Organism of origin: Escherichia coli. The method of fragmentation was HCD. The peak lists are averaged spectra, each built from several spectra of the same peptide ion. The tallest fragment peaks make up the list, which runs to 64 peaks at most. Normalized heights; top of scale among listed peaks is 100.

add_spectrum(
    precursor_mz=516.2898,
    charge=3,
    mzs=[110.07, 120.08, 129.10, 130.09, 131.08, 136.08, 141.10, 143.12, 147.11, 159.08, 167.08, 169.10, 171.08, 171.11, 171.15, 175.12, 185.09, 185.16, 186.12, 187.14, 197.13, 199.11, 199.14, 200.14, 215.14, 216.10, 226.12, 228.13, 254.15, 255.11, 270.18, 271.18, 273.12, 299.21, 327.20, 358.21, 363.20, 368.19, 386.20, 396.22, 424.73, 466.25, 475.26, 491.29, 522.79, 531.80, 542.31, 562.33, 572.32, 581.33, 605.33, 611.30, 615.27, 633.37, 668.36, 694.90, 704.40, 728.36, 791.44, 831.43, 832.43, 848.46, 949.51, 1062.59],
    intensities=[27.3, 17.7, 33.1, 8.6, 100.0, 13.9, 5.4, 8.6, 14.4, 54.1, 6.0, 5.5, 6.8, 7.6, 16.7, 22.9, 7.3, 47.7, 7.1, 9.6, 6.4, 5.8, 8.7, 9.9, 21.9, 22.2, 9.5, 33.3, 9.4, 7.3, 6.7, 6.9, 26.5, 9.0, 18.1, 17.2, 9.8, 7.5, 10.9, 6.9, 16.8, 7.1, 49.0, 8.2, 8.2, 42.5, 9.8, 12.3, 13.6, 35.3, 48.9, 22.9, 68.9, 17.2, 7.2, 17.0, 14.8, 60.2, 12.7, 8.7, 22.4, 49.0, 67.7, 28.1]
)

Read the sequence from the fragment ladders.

The precursor m/z of 516.2898 at charge 3+ translates to a neutral mass of 1545.848 Da.

Starting from water plus a proton (19.018), the y series reads from the C-terminus:
y1 175.12: +156.10 = R
y3 363.20: +188.08 = maybe G + M, or S + T; order not shown
y4 491.29: +128.09 = K
y5 562.33: +71.04 = A
y6 633.37: +71.04 = A
y7 704.40: +71.03 = A
y8 791.44: +87.04 = S
y9 848.46: +57.02 = G
y10 949.51: +101.05 = T
y11 1062.59: +113.08 = L/I
MH+ minus the last y ion: 484.26 = a gap of unknown composition

With a proton (1.007) as the starting point, the b ladder from the N-terminus reads:
b2 159.08: +158.07 = maybe A + S, or G + T; order not shown
b3 216.10: +57.02 = G
b4 273.12: +57.02 = G
b5 386.20: +113.08 = L/I

From b 386.20, y 1062.59 and the neutral mass: 99.07 = V

What the steps support is [158.07]GGLVLTGSAAAK[188.08]R; they leave the rest open. L stands for leucine or isoleucine, which have the same mass.

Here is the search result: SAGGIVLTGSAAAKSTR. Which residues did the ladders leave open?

158.07 Da is SA, whose residues add up to 158.069.
188.08 Da is ST, whose residues add up to 188.080.
The whole peptide comes to 1545.847 Da, against 1545.848 measured.

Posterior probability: 0.99
What each peak is:
131.08	a2
143.12	int(GI-28)
159.08	b2
171.11	int(GI)
175.12	y1
187.14	int(LT-28)
197.13	int(LT-18)
200.14	int(AK)
215.14	int(LT)
216.10	b3
228.13	int(GGI)
255.11	b4-18
270.18	int(GIV)
271.18	int(AAK)
273.12	b4
327.20	int(GGIV)
358.21	a5
363.20	y3
368.19	b5-18
386.20	b5
396.22	y8(2+)
424.73	y9(2+)
466.25	y10-18(2+)
475.26	y10(2+)
491.29	y4
522.79	y11-18(2+)
531.80	y11(2+)
562.33	y5
581.33	y12(2+)
633.37	y6
694.90	y15(2+)
704.40	y7
791.44	y8
831.43	y9-17
848.46	y9
949.51	y10
1062.59	y11